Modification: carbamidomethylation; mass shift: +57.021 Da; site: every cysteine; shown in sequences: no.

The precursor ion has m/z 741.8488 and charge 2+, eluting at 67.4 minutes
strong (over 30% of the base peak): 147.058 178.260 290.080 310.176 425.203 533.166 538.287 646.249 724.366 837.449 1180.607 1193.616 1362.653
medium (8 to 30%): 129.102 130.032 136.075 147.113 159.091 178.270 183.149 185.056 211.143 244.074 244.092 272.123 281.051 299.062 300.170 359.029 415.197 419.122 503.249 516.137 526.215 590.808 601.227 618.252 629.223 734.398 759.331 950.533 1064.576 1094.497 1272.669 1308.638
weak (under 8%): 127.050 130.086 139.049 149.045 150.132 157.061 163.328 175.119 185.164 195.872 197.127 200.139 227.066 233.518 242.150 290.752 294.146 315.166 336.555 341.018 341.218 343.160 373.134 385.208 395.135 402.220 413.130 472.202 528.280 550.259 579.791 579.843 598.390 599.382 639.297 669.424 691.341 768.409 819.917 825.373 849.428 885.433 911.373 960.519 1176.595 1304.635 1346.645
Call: CENEKEMKSSIK
Match confidence: likely
Not ruled out: CEENKEMKSSIK, unlikely
The order of two neighbouring residues is in doubt.
Observed mass: 1481.683 Da
Assigned peaks, assuming the first:
- 129.102: y1-H2O
- 130.086: y1-NH3
- 147.113: y1
- 290.080: b2
- 516.137: b4-NH3
- 533.166: b4
- 950.533: y8
- 1176.595: y10-NH3
- 1193.616: y10
Further peaks fit a co-eluting peptide: VDGAEWGVDLPSVEAQLGSHR [z=3] - y1 175.119, b3 272.123, b4 343.160, b5 472.202, y7 768.409, y11 1180.607

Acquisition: Experimental condition: organism: Papio (baboon). The digest was prepared with trypsin. For these measurements the instrument was Orbitrap Fusion Lumos and fragmentation was done by HCD.